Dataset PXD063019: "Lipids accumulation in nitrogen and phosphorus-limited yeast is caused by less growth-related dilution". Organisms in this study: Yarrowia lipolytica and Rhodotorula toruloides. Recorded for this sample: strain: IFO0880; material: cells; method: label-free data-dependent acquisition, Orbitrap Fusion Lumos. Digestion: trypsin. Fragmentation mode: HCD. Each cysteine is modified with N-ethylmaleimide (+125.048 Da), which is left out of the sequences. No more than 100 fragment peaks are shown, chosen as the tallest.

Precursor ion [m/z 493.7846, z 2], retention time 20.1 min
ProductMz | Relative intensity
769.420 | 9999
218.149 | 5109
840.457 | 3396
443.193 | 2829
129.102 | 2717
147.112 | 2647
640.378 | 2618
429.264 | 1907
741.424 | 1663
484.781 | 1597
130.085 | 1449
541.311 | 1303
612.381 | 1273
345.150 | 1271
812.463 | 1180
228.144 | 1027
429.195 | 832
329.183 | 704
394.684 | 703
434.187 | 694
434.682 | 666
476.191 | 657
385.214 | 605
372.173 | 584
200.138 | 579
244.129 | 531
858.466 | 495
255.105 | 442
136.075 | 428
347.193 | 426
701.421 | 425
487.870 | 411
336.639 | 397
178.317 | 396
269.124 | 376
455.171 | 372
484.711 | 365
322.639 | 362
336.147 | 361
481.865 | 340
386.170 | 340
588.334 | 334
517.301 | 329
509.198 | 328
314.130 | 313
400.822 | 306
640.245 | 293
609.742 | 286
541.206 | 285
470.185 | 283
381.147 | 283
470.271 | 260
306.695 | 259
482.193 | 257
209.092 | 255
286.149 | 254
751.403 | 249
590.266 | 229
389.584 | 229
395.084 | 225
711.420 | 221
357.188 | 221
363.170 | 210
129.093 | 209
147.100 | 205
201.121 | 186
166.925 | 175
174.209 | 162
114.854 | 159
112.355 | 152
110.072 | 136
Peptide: ERIAAVEAK
Match confidence: secure
Also possible: none found
Modifications: none; Elemental formula: C42H75N13O14; Calculated mass: 985.5556 Da; Intensity explained: 67%; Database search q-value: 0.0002; Observed mass: 985.555 Da
Peak assignments: 147.112 y1, 218.149 y2, 347.193 y3, 517.301 y5, 588.334 y6, 701.421 y7, 429.264 y8 2+, 286.149 b2, 470.271 b4, 541.311 b5, 640.378 b6, 769.420 b7, 385.214 b7 2+, 840.457 b8, 129.102 y1-H2O, 130.085 y1-NH3, 200.138 y2-H2O, 201.121 y2-NH3, 329.183 y3-H2O, 269.124 b2-NH3, 751.403 b7-H2O, 612.381 a6, 741.424 a7, 812.463 a8, 484.781 precursor-H2O 2+